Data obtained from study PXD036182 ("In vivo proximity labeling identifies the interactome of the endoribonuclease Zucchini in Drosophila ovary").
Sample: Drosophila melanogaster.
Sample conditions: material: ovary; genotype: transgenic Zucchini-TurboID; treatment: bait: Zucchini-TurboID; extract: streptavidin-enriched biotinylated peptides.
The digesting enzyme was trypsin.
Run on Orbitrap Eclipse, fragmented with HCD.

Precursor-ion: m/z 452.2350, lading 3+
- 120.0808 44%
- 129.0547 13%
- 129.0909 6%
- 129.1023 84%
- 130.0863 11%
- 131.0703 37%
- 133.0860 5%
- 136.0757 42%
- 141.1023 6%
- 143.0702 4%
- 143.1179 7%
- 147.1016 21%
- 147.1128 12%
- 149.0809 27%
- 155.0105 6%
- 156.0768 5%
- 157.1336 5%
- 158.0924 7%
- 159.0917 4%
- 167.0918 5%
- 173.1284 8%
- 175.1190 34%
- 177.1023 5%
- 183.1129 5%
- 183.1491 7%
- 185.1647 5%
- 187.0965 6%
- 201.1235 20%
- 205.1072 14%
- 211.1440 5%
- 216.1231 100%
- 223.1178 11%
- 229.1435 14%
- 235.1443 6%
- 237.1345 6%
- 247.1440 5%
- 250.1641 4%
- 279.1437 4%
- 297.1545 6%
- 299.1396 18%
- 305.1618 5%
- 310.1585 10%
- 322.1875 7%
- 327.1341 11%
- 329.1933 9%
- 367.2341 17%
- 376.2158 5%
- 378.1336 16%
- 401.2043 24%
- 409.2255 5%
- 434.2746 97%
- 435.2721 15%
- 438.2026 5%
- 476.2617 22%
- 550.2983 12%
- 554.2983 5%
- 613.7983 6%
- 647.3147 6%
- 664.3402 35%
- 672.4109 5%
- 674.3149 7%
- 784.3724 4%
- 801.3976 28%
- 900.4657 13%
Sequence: KYYVHNDIFR
Est. probability: 0.99
Monoisotopic mass: 1353.6830 Da
Precursor error: +0.1 ppm
Matched intensity: 29%
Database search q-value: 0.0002
Peak annotations:
F immonium: 120.0808
Y immonium: 136.0757
y1-17: 158.0924
y1: 175.1190
y2-17: 305.1618
y2: 322.1875
y6^2: 401.2043
y3: 435.2721
b3-17: 438.2026
y4: 550.2983
b4: 554.2983
y9^2: 613.7983
y5-17: 647.3147
y5: 664.3402
y6-17: 784.3724
y6: 801.3976
y7: 900.4657